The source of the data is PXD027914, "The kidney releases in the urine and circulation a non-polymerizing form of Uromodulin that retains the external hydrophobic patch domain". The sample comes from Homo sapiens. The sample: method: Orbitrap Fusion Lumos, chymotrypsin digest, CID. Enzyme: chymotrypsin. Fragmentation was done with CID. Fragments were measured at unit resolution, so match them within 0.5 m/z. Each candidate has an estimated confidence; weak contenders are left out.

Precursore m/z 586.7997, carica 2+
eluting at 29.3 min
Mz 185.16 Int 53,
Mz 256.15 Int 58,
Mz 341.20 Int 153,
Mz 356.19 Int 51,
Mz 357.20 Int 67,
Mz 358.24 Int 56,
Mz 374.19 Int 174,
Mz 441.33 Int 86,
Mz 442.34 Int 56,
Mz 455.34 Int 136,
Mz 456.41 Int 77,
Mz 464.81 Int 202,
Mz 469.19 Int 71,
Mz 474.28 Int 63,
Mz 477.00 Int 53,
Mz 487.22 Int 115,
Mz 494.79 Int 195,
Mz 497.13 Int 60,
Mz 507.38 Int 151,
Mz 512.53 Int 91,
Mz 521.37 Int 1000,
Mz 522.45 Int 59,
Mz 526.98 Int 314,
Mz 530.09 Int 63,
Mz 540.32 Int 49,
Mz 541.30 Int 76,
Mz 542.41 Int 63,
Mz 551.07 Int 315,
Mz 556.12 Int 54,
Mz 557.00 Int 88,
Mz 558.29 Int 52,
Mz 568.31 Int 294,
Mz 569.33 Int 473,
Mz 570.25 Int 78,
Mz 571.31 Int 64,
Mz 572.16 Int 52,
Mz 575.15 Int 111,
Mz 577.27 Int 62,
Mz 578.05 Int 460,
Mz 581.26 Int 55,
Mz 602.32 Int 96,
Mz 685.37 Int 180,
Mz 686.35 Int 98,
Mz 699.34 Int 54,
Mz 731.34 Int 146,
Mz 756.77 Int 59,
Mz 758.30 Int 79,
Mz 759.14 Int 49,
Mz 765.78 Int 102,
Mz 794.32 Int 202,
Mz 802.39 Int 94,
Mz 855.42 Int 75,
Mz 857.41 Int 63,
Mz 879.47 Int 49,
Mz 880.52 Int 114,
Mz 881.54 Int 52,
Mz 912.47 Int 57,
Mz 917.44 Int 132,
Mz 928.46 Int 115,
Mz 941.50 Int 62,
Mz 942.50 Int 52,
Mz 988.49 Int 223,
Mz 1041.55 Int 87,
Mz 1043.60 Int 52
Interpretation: AIADAEQRGEL [near certain]
Theoretical neutral mass: 1171.5833 Da | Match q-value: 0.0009 | Neutral mass: 1171.585 Da | Termini: one end was not made by the enzyme | Order not fixed by the main ion series: none
Peak identities:
Mz 185.16 Int 53 b2,
Mz 256.15 Int 58 b3,
Mz 341.20 Int 153 unknown,
Mz 356.19 Int 51 unknown,
Mz 357.20 Int 67 unknown,
Mz 358.24 Int 56 unknown,
Mz 374.19 Int 174 unknown,
Mz 441.33 Int 86 unknown,
Mz 442.34 Int 56 unknown,
Mz 455.34 Int 136 unknown,
Mz 456.41 Int 77 unknown,
Mz 464.81 Int 202 unknown,
Mz 469.19 Int 71 unknown,
Mz 474.28 Int 63 y4,
Mz 477.00 Int 53 unknown,
Mz 487.22 Int 115 unknown,
Mz 494.79 Int 195 y9^2,
Mz 497.13 Int 60 unknown,
Mz 507.38 Int 151 unknown,
Mz 512.53 Int 91 unknown,
Mz 521.37 Int 1000 b10^2,
Mz 522.45 Int 59 unknown,
Mz 526.98 Int 314 unknown,
Mz 530.09 Int 63 unknown,
Mz 540.32 Int 49 unknown,
Mz 541.30 Int 76 unknown,
Mz 542.41 Int 63 unknown,
Mz 551.07 Int 315 y10^2,
Mz 556.12 Int 54 unknown,
Mz 557.00 Int 88 unknown,
Mz 558.29 Int 52 unknown,
Mz 568.31 Int 294 unknown,
Mz 569.33 Int 473 unknown,
Mz 570.25 Int 78 unknown,
Mz 571.31 Int 64 b6,
Mz 572.16 Int 52 unknown,
Mz 575.15 Int 111 unknown,
Mz 577.27 Int 62 unknown,
Mz 578.05 Int 460 precursor-H2O^2,
Mz 581.26 Int 55 unknown,
Mz 602.32 Int 96 y5,
Mz 685.37 Int 180 unknown,
Mz 686.35 Int 98 unknown,
Mz 699.34 Int 54 b7,
Mz 731.34 Int 146 y6,
Mz 756.77 Int 59 unknown,
Mz 758.30 Int 79 unknown,
Mz 759.14 Int 49 unknown,
Mz 765.78 Int 102 unknown,
Mz 794.32 Int 202 unknown,
Mz 802.39 Int 94 y7,
Mz 855.42 Int 75 b8,
Mz 857.41 Int 63 unknown,
Mz 879.47 Int 49 unknown,
Mz 880.52 Int 114 unknown,
Mz 881.54 Int 52 unknown,
Mz 912.47 Int 57 b9,
Mz 917.44 Int 132 y8,
Mz 928.46 Int 115 unknown,
Mz 941.50 Int 62 unknown,
Mz 942.50 Int 52 unknown,
Mz 988.49 Int 223 y9,
Mz 1041.55 Int 87 b10,
Mz 1043.60 Int 52 unknown